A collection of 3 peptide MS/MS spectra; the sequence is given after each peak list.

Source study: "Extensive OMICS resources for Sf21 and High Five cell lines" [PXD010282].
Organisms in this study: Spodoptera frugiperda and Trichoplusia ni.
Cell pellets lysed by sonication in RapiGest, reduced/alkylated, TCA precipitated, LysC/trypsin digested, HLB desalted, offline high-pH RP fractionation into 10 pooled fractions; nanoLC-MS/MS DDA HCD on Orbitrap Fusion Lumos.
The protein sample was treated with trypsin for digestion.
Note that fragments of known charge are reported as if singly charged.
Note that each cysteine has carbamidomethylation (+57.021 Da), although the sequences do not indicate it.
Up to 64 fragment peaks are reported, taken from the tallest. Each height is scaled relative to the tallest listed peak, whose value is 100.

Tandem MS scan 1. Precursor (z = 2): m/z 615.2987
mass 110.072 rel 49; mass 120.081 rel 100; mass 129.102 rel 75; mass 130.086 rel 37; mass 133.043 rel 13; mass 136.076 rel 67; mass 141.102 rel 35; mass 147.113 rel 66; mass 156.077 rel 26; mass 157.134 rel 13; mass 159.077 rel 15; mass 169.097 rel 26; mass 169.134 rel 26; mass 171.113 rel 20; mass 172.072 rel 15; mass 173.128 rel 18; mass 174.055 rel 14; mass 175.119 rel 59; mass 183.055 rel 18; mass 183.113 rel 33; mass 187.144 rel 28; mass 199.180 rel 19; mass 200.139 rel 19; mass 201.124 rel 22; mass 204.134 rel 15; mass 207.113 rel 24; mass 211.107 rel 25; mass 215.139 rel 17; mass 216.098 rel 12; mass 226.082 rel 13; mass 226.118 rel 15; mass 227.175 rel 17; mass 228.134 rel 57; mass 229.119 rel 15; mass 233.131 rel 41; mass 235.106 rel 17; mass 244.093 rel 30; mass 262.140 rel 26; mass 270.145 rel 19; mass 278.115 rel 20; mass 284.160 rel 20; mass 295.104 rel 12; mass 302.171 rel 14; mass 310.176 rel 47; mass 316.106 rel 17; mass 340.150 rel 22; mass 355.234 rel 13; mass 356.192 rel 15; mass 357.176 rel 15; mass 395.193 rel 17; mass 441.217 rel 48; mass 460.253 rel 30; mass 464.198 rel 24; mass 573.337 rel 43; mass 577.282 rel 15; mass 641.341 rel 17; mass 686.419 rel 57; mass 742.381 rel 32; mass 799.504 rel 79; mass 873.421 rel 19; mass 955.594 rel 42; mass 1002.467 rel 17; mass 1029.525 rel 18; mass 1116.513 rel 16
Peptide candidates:
#1 INEMTSIMYK: secure, 99%
Chemical formula: C53H88N12O17S2; Neutral mass: 1228.583 Da; Order not fixed by the main ion series: T5-I7
What each peak is:
mass 110.072 rel 49 annotation unassigned; mass 120.081 rel 100 annotation unassigned; mass 129.102 rel 75 annotation y1-H2O; mass 130.086 rel 37 annotation y1-NH3; mass 133.043 rel 13 annotation unassigned; mass 136.076 rel 67 annotation Y immonium; mass 141.102 rel 35 annotation unassigned; mass 147.113 rel 66 annotation y1; mass 156.077 rel 26 annotation unassigned; mass 157.134 rel 13 annotation unassigned; mass 159.077 rel 15 annotation unassigned; mass 169.097 rel 26 annotation unassigned; mass 169.134 rel 26 annotation unassigned; mass 171.113 rel 20 annotation unassigned; mass 172.072 rel 15 annotation unassigned; mass 173.128 rel 18 annotation unassigned; mass 174.055 rel 14 annotation unassigned; mass 175.119 rel 59 annotation unassigned; mass 183.055 rel 18 annotation unassigned; mass 183.113 rel 33 annotation unassigned; mass 187.144 rel 28 annotation unassigned; mass 199.180 rel 19 annotation unassigned; mass 200.139 rel 19 annotation a2; mass 201.124 rel 22 annotation unassigned; mass 204.134 rel 15 annotation unassigned; mass 207.113 rel 24 annotation unassigned; mass 211.107 rel 25 annotation b2-NH3; mass 215.139 rel 17 annotation unassigned; mass 216.098 rel 12 annotation unassigned; mass 226.082 rel 13 annotation unassigned; mass 226.118 rel 15 annotation unassigned; mass 227.175 rel 17 annotation unassigned; mass 228.134 rel 57 annotation b2; mass 229.119 rel 15 annotation unassigned; mass 233.131 rel 41 annotation unassigned; mass 235.106 rel 17 annotation unassigned; mass 244.093 rel 30 annotation unassigned; mass 262.140 rel 26 annotation unassigned; mass 270.145 rel 19 annotation unassigned; mass 278.115 rel 20 annotation unassigned; mass 284.160 rel 20 annotation TSI-H2O internal; mass 295.104 rel 12 annotation unassigned; mass 302.171 rel 14 annotation TSI internal; mass 310.176 rel 47 annotation y2; mass 316.106 rel 17 annotation unassigned; mass 340.150 rel 22 annotation b3-NH3; mass 355.234 rel 13 annotation unassigned; mass 356.192 rel 15 annotation unassigned; mass 357.176 rel 15 annotation b3; mass 395.193 rel 17 annotation unassigned; mass 441.217 rel 48 annotation y3; mass 460.253 rel 30 annotation unassigned; mass 464.198 rel 24 annotation unassigned; mass 573.337 rel 43 annotation unassigned; mass 577.282 rel 15 annotation unassigned; mass 641.341 rel 17 annotation unassigned; mass 686.419 rel 57 annotation unassigned; mass 742.381 rel 32 annotation y6; mass 799.504 rel 79 annotation unassigned; mass 873.421 rel 19 annotation y7; mass 955.594 rel 42 annotation unassigned; mass 1002.467 rel 17 annotation y8; mass 1029.525 rel 18 annotation unassigned; mass 1116.513 rel 16 annotation y9

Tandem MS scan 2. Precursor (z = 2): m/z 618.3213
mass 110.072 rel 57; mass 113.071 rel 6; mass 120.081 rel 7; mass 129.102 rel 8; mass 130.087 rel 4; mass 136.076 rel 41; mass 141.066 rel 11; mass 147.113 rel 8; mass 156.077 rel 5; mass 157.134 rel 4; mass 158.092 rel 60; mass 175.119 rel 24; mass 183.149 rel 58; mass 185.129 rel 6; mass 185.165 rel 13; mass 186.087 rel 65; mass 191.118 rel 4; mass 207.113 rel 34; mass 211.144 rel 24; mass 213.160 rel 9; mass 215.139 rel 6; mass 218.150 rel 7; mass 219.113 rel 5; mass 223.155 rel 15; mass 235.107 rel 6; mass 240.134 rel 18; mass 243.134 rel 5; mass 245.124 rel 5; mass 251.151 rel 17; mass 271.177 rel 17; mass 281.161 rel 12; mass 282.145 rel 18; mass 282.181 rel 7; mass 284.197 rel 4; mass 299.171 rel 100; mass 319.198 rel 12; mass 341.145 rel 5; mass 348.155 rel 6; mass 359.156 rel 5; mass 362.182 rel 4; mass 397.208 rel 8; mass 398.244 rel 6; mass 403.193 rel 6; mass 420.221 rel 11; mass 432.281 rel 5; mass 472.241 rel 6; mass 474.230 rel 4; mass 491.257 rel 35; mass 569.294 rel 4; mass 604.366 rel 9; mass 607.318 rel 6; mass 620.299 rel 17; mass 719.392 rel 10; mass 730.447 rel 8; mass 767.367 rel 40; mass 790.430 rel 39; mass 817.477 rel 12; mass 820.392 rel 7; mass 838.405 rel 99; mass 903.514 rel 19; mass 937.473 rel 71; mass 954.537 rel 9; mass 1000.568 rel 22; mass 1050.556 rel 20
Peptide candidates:
#1 NALVAFEAGTSR: secure, 99%
Chemical formula: C53H86N16O18; Neutral mass: 1234.628 Da; Order not fixed by the main ion series: N1-A2, G9-S11
What each peak is:
mass 110.072 rel 57 annotation unassigned; mass 113.071 rel 6 annotation unassigned; mass 120.081 rel 7 annotation F immonium; mass 129.102 rel 8 annotation unassigned; mass 130.087 rel 4 annotation unassigned; mass 136.076 rel 41 annotation unassigned; mass 141.066 rel 11 annotation unassigned; mass 147.113 rel 8 annotation unassigned; mass 156.077 rel 5 annotation unassigned; mass 157.134 rel 4 annotation AL-CO internal; mass 158.092 rel 60 annotation a2; mass 175.119 rel 24 annotation y1; mass 183.149 rel 58 annotation unassigned; mass 185.129 rel 6 annotation AL internal; mass 185.165 rel 13 annotation LV-CO internal; mass 186.087 rel 65 annotation b2; mass 191.118 rel 4 annotation AF-CO internal; mass 207.113 rel 34 annotation unassigned; mass 211.144 rel 24 annotation unassigned; mass 213.160 rel 9 annotation LV internal; mass 215.139 rel 6 annotation unassigned; mass 218.150 rel 7 annotation unassigned; mass 219.113 rel 5 annotation AF internal; mass 223.155 rel 15 annotation unassigned; mass 235.107 rel 6 annotation unassigned; mass 240.134 rel 18 annotation unassigned; mass 243.134 rel 5 annotation unassigned; mass 245.124 rel 5 annotation y2-NH3; mass 251.151 rel 17 annotation unassigned; mass 271.177 rel 17 annotation a3; mass 281.161 rel 12 annotation b3-H2O; mass 282.145 rel 18 annotation b3-NH3; mass 282.181 rel 7 annotation unassigned; mass 284.197 rel 4 annotation ALV internal; mass 299.171 rel 100 annotation b3; mass 319.198 rel 12 annotation unassigned; mass 341.145 rel 5 annotation unassigned; mass 348.155 rel 6 annotation AFE internal; mass 359.156 rel 5 annotation EAGT internal; mass 362.182 rel 4 annotation unassigned; mass 397.208 rel 8 annotation unassigned; mass 398.244 rel 6 annotation b4; mass 403.193 rel 6 annotation y4-NH3; mass 420.221 rel 11 annotation y4; mass 432.281 rel 5 annotation unassigned; mass 472.241 rel 6 annotation unassigned; mass 474.230 rel 4 annotation y5-NH3; mass 491.257 rel 35 annotation y5; mass 569.294 rel 4 annotation unassigned; mass 604.366 rel 9 annotation unassigned; mass 607.318 rel 6 annotation unassigned; mass 620.299 rel 17 annotation y6; mass 719.392 rel 10 annotation unassigned; mass 730.447 rel 8 annotation unassigned; mass 767.367 rel 40 annotation y7; mass 790.430 rel 39 annotation unassigned; mass 817.477 rel 12 annotation unassigned; mass 820.392 rel 7 annotation y8-H2O; mass 838.405 rel 99 annotation y8; mass 903.514 rel 19 annotation unassigned; mass 937.473 rel 71 annotation y9; mass 954.537 rel 9 annotation unassigned; mass 1000.568 rel 22 annotation unassigned; mass 1050.556 rel 20 annotation y10

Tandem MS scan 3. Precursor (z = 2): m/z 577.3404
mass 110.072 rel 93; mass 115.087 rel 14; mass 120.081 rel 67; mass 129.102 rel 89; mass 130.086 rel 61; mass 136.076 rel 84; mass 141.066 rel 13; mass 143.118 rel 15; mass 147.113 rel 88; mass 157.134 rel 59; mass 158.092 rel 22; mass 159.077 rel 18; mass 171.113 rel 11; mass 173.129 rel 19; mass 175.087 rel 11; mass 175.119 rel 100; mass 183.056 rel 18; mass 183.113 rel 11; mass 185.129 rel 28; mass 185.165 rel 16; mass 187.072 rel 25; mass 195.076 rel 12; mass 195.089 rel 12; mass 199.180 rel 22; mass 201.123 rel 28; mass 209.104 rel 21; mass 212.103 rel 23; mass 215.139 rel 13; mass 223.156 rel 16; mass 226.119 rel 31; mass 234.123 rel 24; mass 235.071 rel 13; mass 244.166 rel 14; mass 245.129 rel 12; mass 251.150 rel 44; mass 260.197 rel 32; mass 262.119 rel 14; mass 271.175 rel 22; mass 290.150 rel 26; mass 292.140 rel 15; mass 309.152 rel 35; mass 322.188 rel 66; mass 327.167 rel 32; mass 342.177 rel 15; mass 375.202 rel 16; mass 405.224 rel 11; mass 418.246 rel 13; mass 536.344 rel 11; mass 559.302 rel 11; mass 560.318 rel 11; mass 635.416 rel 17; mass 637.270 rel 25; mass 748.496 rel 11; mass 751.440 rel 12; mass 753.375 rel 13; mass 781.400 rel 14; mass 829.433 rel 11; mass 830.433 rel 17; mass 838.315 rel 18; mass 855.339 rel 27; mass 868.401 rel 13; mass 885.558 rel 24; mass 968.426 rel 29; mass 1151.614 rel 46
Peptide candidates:
#1 NPGHIVYLLK: secure, 99%
Chemical formula: C55H88N14O13; Neutral mass: 1152.666 Da; Order not fixed by the main ion series: N1-P2
What each peak is:
mass 110.072 rel 93 annotation H immonium; mass 115.087 rel 14 annotation unassigned; mass 120.081 rel 67 annotation unassigned; mass 129.102 rel 89 annotation y1-H2O; mass 130.086 rel 61 annotation y1-NH3; mass 136.076 rel 84 annotation Y immonium; mass 141.066 rel 13 annotation unassigned; mass 143.118 rel 15 annotation unassigned; mass 147.113 rel 88 annotation y1; mass 157.134 rel 59 annotation unassigned; mass 158.092 rel 22 annotation unassigned; mass 159.077 rel 18 annotation unassigned; mass 171.113 rel 11 annotation unassigned; mass 173.129 rel 19 annotation unassigned; mass 175.087 rel 11 annotation unassigned; mass 175.119 rel 100 annotation unassigned; mass 183.056 rel 18 annotation unassigned; mass 183.113 rel 11 annotation unassigned; mass 185.129 rel 28 annotation unassigned; mass 185.165 rel 16 annotation unassigned; mass 187.072 rel 25 annotation unassigned; mass 195.076 rel 12 annotation b2-NH3; mass 195.089 rel 12 annotation unassigned; mass 199.180 rel 22 annotation unassigned; mass 201.123 rel 28 annotation unassigned; mass 209.104 rel 21 annotation unassigned; mass 212.103 rel 23 annotation b2; mass 215.139 rel 13 annotation unassigned; mass 223.156 rel 16 annotation unassigned; mass 226.119 rel 31 annotation unassigned; mass 234.123 rel 24 annotation unassigned; mass 235.071 rel 13 annotation unassigned; mass 244.166 rel 14 annotation unassigned; mass 245.129 rel 12 annotation unassigned; mass 251.150 rel 44 annotation unassigned; mass 260.197 rel 32 annotation y2; mass 262.119 rel 14 annotation unassigned; mass 271.175 rel 22 annotation unassigned; mass 290.150 rel 26 annotation unassigned; mass 292.140 rel 15 annotation PGH internal; mass 309.152 rel 35 annotation unassigned; mass 322.188 rel 66 annotation unassigned; mass 327.167 rel 32 annotation unassigned; mass 342.177 rel 15 annotation unassigned; mass 375.202 rel 16 annotation unassigned; mass 405.224 rel 11 annotation PGHI internal; mass 418.246 rel 13 annotation unassigned; mass 536.344 rel 11 annotation y4; mass 559.302 rel 11 annotation unassigned; mass 560.318 rel 11 annotation unassigned; mass 635.416 rel 17 annotation y5; mass 637.270 rel 25 annotation unassigned; mass 748.496 rel 11 annotation y6; mass 751.440 rel 12 annotation unassigned; mass 753.375 rel 13 annotation unassigned; mass 781.400 rel 14 annotation b7; mass 829.433 rel 11 annotation unassigned; mass 830.433 rel 17 annotation unassigned; mass 838.315 rel 18 annotation unassigned; mass 855.339 rel 27 annotation unassigned; mass 868.401 rel 13 annotation unassigned; mass 885.558 rel 24 annotation y7; mass 968.426 rel 29 annotation unassigned; mass 1151.614 rel 46 annotation unassigned